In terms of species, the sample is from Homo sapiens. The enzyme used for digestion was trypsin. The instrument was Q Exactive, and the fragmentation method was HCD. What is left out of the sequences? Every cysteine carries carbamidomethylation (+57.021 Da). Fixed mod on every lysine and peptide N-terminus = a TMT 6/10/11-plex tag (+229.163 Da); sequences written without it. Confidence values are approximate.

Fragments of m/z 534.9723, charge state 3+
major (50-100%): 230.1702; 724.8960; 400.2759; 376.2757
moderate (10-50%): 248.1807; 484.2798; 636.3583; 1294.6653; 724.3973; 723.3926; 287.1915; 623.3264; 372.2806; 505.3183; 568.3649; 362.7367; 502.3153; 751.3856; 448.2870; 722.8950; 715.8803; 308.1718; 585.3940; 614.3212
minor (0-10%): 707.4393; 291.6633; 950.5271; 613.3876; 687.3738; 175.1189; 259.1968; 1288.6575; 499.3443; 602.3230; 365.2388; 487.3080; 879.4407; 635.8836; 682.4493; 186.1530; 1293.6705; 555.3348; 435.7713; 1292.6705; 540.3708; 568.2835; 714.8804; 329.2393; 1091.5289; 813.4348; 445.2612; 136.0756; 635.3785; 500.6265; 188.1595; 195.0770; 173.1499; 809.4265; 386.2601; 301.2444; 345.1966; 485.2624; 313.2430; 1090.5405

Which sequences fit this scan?
GLPARQDMEK, 99%

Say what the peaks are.
376.28 y1; 505.32 y2; 636.36 y3; 751.39 y4; 879.44 y5; 602.32 y8++; 287.19 b1; 400.28 b2; 568.36 b4; 362.74 b5++; 484.28 b7++; 614.32 b9++; 487.31 y2-H2O; 707.44 b5-NH3; 950.53 b7-NH3; 259.20 a1; 372.28 a2; 540.37 a4; 568.28 int PARQD; 230.17 tag ion

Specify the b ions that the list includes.
b1, b2, b4, b5, b7 and b9.

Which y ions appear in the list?
y1, y2, y3, y4, y5 and y8.